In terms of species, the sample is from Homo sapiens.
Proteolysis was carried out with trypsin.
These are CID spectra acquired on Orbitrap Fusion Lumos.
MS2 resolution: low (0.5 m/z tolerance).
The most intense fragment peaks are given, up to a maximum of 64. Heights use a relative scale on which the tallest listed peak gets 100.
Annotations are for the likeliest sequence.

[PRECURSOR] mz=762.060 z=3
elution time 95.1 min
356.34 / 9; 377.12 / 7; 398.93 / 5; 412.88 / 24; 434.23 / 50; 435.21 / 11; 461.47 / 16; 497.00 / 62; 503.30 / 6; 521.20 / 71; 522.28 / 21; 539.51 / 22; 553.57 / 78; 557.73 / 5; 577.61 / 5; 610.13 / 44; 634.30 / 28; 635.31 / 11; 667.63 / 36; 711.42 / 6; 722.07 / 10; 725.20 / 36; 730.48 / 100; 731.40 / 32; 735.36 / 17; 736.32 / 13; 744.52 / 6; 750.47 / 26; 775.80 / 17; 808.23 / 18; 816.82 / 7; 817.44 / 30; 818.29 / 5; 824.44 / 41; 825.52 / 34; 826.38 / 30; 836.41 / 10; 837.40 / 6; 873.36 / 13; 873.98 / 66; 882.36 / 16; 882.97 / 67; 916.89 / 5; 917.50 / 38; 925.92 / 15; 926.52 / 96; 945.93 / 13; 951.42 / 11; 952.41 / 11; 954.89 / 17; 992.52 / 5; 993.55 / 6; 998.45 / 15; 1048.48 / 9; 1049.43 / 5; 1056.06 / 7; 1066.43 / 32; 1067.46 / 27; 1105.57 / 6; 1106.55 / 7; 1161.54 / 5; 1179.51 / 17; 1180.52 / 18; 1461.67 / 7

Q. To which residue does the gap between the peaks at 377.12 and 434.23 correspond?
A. The spacing of 57.11 matches glycine (G), whose residue mass is 57.02.

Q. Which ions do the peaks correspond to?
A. 377.12 (y3 +SDR), 434.23 (y4 +G), 521.20 (y5 +S), 634.30 (y6 +L), 735.36 (y7 +T), 836.41 (y8 +T), 951.42 (y9 +D), 1066.43 (y10 +D), 1179.51 (y11 +L), 711.42 (b4), 356.34 (b4²⁺), 824.44 (b5 +L), 412.88 (b5²⁺), 461.47 (b6²⁺ +P), 992.52 (b7 +A), 497.00 (b7²⁺), 1105.57 (b8 +I), 553.57 (b8²⁺), 610.13 (b9²⁺ +L), 667.63 (b10²⁺ +D), 725.20 (b11²⁺ +D), 775.80 (b12²⁺ +T), 882.97 (b14²⁺ +TL), 925.92 (b15²⁺ +S), 954.89 (b16²⁺ +G), 998.45 (b17²⁺ +S), 503.30 (y5-H2O), 1048.48 (y10-H2O), 1161.54 (y11-H2O), 722.07 (y14-H2O²⁺), 816.82 (b13-H2O²⁺), 873.36 (b14-H2O²⁺), 916.89 (b15-H2O²⁺), 945.93 (b16-NH3²⁺ or b16-H2O²⁺), 435.21 (y4 isotope), 522.28 (y5 isotope), 635.31 (y6 isotope), 837.40 (y8 isotope), 1067.46 (y10 isotope)

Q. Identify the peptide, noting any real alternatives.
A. [TMT6plex]-HSQELPAILDDTTLSGSDR - 0.99

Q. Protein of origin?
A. Condensin complex subunit 1 (NCAPD2, Q15021), residues 92 to 110.